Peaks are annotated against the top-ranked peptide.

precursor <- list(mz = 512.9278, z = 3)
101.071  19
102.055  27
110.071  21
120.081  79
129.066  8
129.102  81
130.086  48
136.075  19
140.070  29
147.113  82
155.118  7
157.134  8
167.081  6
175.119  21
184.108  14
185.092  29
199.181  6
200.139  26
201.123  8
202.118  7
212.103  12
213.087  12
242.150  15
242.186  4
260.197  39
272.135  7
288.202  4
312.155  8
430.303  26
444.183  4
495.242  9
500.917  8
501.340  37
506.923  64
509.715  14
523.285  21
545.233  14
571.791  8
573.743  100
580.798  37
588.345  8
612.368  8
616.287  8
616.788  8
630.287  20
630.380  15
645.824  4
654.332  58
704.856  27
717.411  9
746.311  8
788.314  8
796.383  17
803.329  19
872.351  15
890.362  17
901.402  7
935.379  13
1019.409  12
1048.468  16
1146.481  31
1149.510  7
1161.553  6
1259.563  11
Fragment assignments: 147.113 is y1; 260.197 is y2; 430.303 is y4; 501.340 is y5; 630.380 is y6; 717.411 is y7; 523.285 is y10²⁺; 580.798 is y11²⁺; 654.332 is y12²⁺; 704.856 is y13²⁺; 129.102 is y1-H2O; 130.086 is y1-NH3; 242.186 is y2-H2O; 612.368 is y6-H2O; 571.791 is y11-H2O²⁺; 645.824 is y12-NH3²⁺; 212.103 is b2-H2O; 213.087 is b2-NH3; 746.311 is b6-NH3; 803.329 is b7-NH3; 890.362 is b8-NH3; 1019.409 is b9-NH3; 509.715 is b9-H2O²⁺; 545.233 is b10-H2O²⁺; 1146.481 is b11-H2O; 573.743 is b11-H2O²⁺; 1259.563 is b12-H2O; 101.071 is a1; 202.118 is a2; 506.923 is precursor-H2O³⁺; 129.066 is internal AG; 242.150 is internal AGL; 272.135 is internal DR; 444.183 is internal DRDG; 102.055 is Imm-E; 120.081 is Imm-F
Peptide call: QTFDRDGSEAGLIK
Estimated confidence: secure, 99%
Mods: none; Chemical formula: C65H105N19O24; Matched intensity: 73%; Backbone bonds with an ion: 10 of 13; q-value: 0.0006; Organism: Homo sapiens; Measured neutral mass: 1535.762 Da; Order not shown by the fragments: R5-G7, G11-L12

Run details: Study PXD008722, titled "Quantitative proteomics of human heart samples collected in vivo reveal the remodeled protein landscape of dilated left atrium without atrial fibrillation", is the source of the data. The material is from Homo sapiens. Conditions of this sample: material: right atrium biopsy; clinical group: mitral valve regurgitation; fraction: 7. The proteins were cleaved with trypsin. Precursors were fragmented using HCD; instrument: Q Exactive.